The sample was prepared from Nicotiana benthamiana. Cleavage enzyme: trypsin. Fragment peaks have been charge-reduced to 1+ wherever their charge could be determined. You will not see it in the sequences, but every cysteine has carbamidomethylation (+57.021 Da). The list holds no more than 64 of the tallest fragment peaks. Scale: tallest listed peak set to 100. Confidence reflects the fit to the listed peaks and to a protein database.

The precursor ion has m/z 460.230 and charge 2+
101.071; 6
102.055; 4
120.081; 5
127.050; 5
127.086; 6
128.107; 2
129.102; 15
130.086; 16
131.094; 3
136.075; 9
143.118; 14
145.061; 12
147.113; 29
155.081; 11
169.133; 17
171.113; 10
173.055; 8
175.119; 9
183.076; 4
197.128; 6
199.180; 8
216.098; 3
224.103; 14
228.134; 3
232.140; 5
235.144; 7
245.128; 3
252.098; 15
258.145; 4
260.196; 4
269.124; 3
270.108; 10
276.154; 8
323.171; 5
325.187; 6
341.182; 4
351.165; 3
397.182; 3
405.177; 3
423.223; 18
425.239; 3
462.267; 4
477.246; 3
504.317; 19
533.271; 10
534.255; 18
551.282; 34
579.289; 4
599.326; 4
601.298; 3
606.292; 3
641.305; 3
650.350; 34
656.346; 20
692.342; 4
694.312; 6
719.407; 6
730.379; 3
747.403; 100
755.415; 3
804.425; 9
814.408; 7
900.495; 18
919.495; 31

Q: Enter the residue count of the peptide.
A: The peptide is 8 residues long.

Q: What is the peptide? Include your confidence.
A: DGPVQFEK [confident]

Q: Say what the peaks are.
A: imm. Q (101.071), imm. E (102.055), imm. F (120.081), internal GP-CO (127.086), y1-H2O (129.102), y1-NH3 (130.086), a2 (145.061), y1 (147.113), internal GP (155.081), internal PV-CO (169.133), b2 (173.055), internal PV (197.128), internal VQ (228.134), b3-H2O (252.098), y2-H2O (258.145), b3 (270.108), y2 (276.154), internal PVQ (325.187), b4-H2O (351.165), internal QFE (405.177), y3 (423.223), y4-H2O (533.271), y4-NH3 (534.255), y4 (551.282), internal PVQFE (601.298), y5 (650.350), y6-NH3 (730.379), y6 (747.403), y7 (804.425)

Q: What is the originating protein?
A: SNW/SKI-interacting protein-like (LOC104225464, A0A1U7WE93, Nicotiana sylvestris), residues 532 to 539 (not unique: other genes encoding it, 5).

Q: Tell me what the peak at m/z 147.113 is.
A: m/z 147.113 is assigned as y1, that is, the last residue (K), charge 1+.

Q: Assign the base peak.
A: m/z: 747.403 | Ion: y6 | Description: the last 6 residues (PVQFEK), charge 1+

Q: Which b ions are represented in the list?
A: b2 and b3.